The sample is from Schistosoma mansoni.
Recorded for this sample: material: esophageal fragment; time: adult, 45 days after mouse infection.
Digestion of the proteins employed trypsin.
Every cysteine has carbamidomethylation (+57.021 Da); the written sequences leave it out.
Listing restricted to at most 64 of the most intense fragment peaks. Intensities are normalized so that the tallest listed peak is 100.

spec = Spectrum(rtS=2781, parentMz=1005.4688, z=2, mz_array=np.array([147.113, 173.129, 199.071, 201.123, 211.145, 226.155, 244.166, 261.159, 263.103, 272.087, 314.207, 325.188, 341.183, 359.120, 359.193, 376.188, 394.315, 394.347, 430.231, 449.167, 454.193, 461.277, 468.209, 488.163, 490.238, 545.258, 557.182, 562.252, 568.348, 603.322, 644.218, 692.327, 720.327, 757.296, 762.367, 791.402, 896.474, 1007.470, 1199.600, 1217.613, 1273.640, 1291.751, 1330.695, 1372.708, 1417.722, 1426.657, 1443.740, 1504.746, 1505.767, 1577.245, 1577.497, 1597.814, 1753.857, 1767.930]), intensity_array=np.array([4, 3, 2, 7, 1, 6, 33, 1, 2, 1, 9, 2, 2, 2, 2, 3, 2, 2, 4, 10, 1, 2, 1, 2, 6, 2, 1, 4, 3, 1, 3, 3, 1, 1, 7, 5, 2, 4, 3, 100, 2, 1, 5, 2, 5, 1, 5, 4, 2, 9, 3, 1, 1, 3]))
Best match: N[+0.9840]SSSESSIPLSESTIGGSNR (85%); alternatively another sequence or form (15%)
Mods: deamidation on N1 | Mass error: +2.3 ppm | Share of listed intensity explained: 52% | Bond coverage: 9 of 19 | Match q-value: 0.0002 | Protein: Putative heat shock protein (G4V8X9) | Protein's organism: Schistosoma mansoni | Observed mass: 2008.923 Da | Residues whose order the peaks leave open: N1-E5, P9-L10, S11-E12, S13-T14, S18-R20
Labelled peaks: 173.129 [int. SI-CO] | 201.123 [int. SI] | 211.145 [int. IP] | 272.087 [b3-H2O] | 359.120 [b4-H2O] | 359.193 [int. STIG] | 376.188 [y3] | 488.163 [b5-H2O] | 490.238 [y5] | 603.322 [y6] | 791.402 [y8] | 1007.470 [y10] | 1199.600 [y12-H2O] | 1217.613 [y12] | 1330.695 [y13] | 1417.722 [y14] | 1504.746 [y15]